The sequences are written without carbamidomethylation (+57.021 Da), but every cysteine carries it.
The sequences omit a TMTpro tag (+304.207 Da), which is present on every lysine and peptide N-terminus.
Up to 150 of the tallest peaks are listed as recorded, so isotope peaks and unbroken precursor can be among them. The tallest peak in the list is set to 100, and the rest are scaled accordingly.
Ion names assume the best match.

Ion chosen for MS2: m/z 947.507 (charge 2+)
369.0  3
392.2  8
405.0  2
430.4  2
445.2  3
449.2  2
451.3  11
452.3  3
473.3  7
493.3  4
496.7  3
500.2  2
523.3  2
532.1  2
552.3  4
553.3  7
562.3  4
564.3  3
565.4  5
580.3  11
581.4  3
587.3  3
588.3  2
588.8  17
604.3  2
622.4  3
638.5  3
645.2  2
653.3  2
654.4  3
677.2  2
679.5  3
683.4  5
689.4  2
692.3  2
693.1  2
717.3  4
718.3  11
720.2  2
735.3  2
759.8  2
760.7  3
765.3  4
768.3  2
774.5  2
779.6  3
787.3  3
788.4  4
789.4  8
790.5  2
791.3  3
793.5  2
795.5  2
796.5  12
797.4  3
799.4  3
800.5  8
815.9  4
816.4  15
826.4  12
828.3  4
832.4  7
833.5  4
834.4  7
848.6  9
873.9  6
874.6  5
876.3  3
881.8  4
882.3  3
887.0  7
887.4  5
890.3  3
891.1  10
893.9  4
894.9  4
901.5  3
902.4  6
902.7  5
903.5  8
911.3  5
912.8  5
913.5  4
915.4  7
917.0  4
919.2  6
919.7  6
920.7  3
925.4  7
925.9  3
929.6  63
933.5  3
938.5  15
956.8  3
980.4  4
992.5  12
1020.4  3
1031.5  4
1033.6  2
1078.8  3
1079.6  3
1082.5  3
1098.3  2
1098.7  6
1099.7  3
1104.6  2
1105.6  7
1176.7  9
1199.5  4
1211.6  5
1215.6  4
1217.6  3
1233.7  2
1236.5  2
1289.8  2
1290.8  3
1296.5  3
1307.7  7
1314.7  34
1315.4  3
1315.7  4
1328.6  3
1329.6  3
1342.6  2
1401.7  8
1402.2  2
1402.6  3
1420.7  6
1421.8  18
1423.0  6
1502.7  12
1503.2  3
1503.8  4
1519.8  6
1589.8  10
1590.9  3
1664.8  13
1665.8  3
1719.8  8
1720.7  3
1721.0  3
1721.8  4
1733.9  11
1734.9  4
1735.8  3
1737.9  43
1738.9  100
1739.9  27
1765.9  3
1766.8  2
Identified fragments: 587.3 y_5, 718.3 y_6 +M, 789.4 y_7 +A, 1031.5 y_9 +EI, 1217.6 y_10 +W, 1314.7 y_11 +P, 1401.7 y_12 +S, 1502.7 y_13 +T, 392.2 b_1 +S, 493.3 b_2 +T, 580.3 b_3 +S, 992.5 b_6 +PWE, 1105.6 b_7 +I, 1176.7 b_8 +A, 1307.7 b_9 +M, 1420.7 b_10 +L, 1519.8 b_11 +V, 1590.9 b_12 +A, 1719.8 b_13 +E, 562.3 b_3-H2O, 552.3 a_3, 938.5 precursor-H2O^2, 581.4 b_3 M+1, 790.5 y_7 M+1, 1720.7 b_13 M+1
Leading candidate: STSPWEIAMLVAER (0.99)
Modifications: only the fixed ones; Chemical formula: C78[13C]7H137N19[15N]2O25S; Monoisotopic mass: 1892.9991 Da; Matched intensity: 20%; Bond coverage: 13 of 13; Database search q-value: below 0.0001; Source protein: Monooxygenase (KY5_6676, A0A291QJQ1); Protein positions: 274-287; Organism: Streptomyces formicae

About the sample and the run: Source species: Streptomyces formicae. Recorded for this sample: material: whole-cell biomass; medium: SFM agar; time: 5 days growth. The enzyme used for digestion was trypsin. Instrument used: Orbitrap Eclipse. Fragmentation used: CID. Low-resolution MS/MS; allow 0.5 m/z on fragment masses.